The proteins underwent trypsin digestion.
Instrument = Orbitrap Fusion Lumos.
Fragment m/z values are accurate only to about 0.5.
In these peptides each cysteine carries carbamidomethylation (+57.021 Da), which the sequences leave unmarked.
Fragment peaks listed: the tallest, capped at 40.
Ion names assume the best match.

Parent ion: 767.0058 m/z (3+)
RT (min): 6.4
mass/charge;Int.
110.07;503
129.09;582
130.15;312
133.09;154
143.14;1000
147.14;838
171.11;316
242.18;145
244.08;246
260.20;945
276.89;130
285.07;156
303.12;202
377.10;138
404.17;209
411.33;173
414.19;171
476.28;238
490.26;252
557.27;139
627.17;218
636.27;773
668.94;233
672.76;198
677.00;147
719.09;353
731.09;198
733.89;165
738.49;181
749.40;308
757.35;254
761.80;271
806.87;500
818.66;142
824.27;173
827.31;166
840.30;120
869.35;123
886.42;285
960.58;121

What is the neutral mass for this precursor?
Mass (neutral) 2297.996 Da, computed as (m/z − 1.00728) × 3.

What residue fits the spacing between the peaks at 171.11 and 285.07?
The step is 113.96; asparagine (N) has residue mass 114.04 and matches it.

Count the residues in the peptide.
20 residues long.

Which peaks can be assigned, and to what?
y1 (147.14) | y2 (260.20) | y4 (476.28) | y5 (636.27) | y6 (749.40) | y7 (886.42) | y13++ (738.49) | y14++ (806.87) | b2 (171.11) | b3 (285.07) | b4 (414.19) | y1-H2O (129.09) | y2-H2O (242.18) | y7-NH3 (869.35) | b5-NH3 (557.27) | a2 (143.14) | immonium H (110.07)

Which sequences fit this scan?
GLNECLHNNGGCSHICTDLK [high]

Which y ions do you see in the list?
y1, y2, y4, y5, y6, y7, y13 and y14.

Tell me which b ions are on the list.
b2, b3 and b4.

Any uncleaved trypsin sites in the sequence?
No missed sites.

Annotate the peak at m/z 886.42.
The ion at m/z 886.42 is y7, corresponding to the last 7 residues (HICTDLK), charge 1+.